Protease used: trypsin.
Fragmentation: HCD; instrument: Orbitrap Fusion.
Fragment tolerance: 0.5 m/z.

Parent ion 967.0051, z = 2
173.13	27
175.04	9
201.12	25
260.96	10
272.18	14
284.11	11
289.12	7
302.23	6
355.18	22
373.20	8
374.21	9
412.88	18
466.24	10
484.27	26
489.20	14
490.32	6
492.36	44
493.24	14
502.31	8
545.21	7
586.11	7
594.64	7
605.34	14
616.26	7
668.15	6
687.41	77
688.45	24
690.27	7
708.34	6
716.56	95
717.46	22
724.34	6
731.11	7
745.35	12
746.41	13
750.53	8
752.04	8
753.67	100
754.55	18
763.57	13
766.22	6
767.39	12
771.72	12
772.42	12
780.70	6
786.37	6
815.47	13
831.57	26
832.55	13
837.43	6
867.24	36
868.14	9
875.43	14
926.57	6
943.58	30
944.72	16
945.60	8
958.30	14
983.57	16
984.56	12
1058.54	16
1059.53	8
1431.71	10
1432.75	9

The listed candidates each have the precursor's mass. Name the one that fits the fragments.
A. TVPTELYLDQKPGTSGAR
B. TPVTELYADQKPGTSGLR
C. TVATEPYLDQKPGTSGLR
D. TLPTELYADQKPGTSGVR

Answer: C

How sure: near certain
Explained peaks: 175.04 = y1 +R, 687.41 = y7, 815.47 = y8 +K, 943.58 = y9 +Q, 1058.54 = y10 +D, 668.15 = y12^2 +YL, 1431.71 = y13 +P, 716.56 = y13^2, 831.57 = y15^2 +TE, 867.24 = y16^2 +A, 201.12 = b2 +TV, 272.18 = b3 +A, 373.20 = b4 +T, 502.31 = b5 +E, 875.43 = b8 +PYL, 926.57 = y9-NH3, 355.18 = b4-H2O, 484.27 = b5-H2O, 745.35 = b7-NH3, 173.13 = a2, 958.30 = parent-H2O^2, 688.45 = y7 isotope, 944.72 = y9 isotope, 1059.53 = y10 isotope, 1432.75 = y13 isotope